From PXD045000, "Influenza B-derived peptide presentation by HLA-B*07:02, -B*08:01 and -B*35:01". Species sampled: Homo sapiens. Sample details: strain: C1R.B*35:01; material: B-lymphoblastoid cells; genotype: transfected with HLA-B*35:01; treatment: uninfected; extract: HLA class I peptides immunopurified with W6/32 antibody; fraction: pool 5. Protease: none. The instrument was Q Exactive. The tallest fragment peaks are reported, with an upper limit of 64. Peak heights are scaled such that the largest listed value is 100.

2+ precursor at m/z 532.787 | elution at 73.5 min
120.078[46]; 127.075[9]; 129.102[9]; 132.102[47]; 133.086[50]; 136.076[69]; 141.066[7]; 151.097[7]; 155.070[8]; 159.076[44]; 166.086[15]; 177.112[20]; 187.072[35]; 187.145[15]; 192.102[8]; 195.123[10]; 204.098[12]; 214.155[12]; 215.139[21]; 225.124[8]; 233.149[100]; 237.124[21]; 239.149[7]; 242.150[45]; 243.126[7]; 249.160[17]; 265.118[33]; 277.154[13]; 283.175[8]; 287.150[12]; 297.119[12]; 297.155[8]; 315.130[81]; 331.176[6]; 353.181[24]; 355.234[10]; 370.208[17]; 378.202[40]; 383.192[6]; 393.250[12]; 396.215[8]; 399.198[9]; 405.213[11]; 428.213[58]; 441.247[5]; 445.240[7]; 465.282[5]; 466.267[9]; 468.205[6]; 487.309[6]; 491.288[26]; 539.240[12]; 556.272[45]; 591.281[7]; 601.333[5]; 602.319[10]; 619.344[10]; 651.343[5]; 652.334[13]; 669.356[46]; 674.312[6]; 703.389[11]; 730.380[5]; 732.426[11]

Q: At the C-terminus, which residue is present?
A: Leucine or isoleucine, written L/I.

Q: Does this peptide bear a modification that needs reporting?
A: No.

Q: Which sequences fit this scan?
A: DAQLQIYTL, 99%

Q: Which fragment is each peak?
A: 233.149 y2, 315.130 b3, 136.076 immonium Y, 428.213 b4, 132.102 y1, 669.356 b6, 242.150 int QL, 556.272 b5, 159.076 a2, 378.202 y3-18, 187.072 b2, 265.118 int YT, 491.288 y4-18, 215.139 y2-18, 237.124 int YT-28, 370.208 int QLQ, 249.160 int IY-28, 277.154 int IY, 652.334 b6-17, 297.119 b3-18, 539.240 b5-17, 214.155 int QL-28, 732.426 y6-18, 405.213 int QIY, 355.234 int LQI, 619.344 y5-18, 396.215 y3, 651.343 b6-18, 441.247 int AQLQ